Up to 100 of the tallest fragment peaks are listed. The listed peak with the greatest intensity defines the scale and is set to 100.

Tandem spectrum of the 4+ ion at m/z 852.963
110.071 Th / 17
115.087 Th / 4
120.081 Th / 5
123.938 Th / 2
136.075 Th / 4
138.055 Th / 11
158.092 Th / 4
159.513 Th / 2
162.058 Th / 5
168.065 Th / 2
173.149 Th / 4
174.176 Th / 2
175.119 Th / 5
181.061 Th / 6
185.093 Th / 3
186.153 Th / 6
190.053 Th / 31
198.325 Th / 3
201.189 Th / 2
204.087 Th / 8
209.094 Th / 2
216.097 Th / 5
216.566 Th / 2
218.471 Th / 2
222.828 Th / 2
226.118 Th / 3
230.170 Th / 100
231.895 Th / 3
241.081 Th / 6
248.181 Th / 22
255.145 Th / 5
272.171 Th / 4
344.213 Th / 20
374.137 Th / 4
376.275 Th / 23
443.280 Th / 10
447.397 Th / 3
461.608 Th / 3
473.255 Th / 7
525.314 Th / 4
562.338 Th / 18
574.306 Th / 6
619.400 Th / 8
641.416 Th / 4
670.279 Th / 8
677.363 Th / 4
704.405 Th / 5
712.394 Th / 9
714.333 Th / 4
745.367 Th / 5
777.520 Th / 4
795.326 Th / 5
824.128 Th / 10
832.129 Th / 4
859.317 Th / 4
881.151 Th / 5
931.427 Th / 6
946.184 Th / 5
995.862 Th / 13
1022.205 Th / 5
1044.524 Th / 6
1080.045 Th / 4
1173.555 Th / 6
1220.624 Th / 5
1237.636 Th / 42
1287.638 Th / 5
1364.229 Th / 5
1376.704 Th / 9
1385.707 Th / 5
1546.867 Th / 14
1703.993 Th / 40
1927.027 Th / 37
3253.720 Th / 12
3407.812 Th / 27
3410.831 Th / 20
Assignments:
376.28,y1
562.34,y3
677.36,y4
712.39,y8++
344.21,b1
473.26,b2
574.31,b3
745.37,b6
931.43,b8
1173.56,b10
1385.71,b12
136.08,imm(Y)
230.17,tag ion
Hits:
* (+229.16)-NETGGGEGIEVLK(+229.16)NEPYEK(+229.16)DGEK(+229.16) (prob. 99%)
Mods: a TMT 6/10/11-plex tag on the N-terminus, a TMT 6/10/11-plex tag on K13, a TMT 6/10/11-plex tag on K19 and a TMT 6/10/11-plex tag on K23
Formula: C137[13C]16H246N32[15N]4O50
Calculated mass: 3407.8232 Da
Explained intensity: 29%
Residues whose order the peaks leave open: E7-G8, I9-E10, V11-L12, K13-E15, P16-K19, G21-E22

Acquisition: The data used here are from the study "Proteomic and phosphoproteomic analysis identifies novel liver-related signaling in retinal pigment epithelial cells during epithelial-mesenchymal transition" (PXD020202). This one is from Homo sapiens. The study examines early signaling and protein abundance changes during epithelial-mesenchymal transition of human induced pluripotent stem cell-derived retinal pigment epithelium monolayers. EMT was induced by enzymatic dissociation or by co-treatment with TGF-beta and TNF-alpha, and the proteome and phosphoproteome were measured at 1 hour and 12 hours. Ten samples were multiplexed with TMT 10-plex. Protease used: trypsin. The measurements were made on Q Exactive. Peaks come from MaxQuant's processed lists, in which most multiply charged fragments are given as 1+.